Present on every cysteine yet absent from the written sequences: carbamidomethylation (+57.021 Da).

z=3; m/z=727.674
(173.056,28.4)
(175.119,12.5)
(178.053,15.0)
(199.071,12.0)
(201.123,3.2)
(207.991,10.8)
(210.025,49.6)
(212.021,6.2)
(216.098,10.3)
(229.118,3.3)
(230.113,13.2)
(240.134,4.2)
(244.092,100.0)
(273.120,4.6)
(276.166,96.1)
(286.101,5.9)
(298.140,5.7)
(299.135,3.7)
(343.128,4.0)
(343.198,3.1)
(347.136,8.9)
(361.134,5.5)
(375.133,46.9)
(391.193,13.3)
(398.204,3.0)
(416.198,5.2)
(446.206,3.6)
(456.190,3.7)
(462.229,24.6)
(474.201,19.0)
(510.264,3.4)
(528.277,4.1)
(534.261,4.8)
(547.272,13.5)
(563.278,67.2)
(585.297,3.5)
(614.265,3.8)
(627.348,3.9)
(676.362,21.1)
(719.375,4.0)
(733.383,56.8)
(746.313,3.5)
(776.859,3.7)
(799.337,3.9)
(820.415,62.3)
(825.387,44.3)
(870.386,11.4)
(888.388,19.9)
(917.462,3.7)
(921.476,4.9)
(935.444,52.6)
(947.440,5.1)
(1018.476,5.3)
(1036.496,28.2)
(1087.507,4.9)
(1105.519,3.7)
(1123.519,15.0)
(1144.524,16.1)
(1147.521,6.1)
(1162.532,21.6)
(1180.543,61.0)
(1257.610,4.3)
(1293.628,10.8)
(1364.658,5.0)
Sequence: DGAMVGQSAALGSTDSGLTADTR
Reliability: very high
Formula: C86H145N27O37S
Calculated monoisotopic mass: 2180.0015 Da
Share of listed intensity explained: 75%
Bonds covered: 19 of 22
Protein: chitinase (chiC, Q9I1H5)
Protein positions: 380-402
Neutral mass: 2180.000 Da
Order not fixed by the main ion series: D1-G2, G6-S8
Ion assignments:
| m/z | ion |
|---|---|
| 173.06 | b2 |
| 175.12 | y1 |
| 216.10 | a3 |
| 230.11 | int SAA |
| 244.09 | b3 |
| 273.12 | int GQS |
| 276.17 | y2 |
| 343.20 | int SAAL |
| 347.14 | a4 |
| 361.13 | int GSTD |
| 375.13 | b4 |
| 391.19 | y3 |
| 416.20 | int MVGQ |
| 446.21 | a5 |
| 456.19 | b5-H2O |
| 462.23 | y4 |
| 474.20 | b5 |
| 563.28 | y5 |
| 676.36 | y6 |
| 733.38 | y7 |
| 746.31 | b8 |
| 799.34 | b9-H2O |
| 820.42 | y8 |
| 888.39 | b10 |
| 935.44 | y9 |
| 1018.48 | y10-H2O |
| 1036.50 | y10 |
| 1105.52 | y11-H2O |
| 1123.52 | y11 |
| 1162.53 | y12-H2O |
| 1180.54 | y12 |
| 1293.63 | y13 |
| 1364.66 | y14 |

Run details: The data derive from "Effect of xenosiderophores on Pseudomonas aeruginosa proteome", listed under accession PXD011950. Organism(s): Pseudomonas aeruginosa PAO1. The sample: strain: PAO1; material: cell lysate; medium: iron-starvation medium. The proteins underwent trypsin digestion. Acquisition instrument: Q Exactive.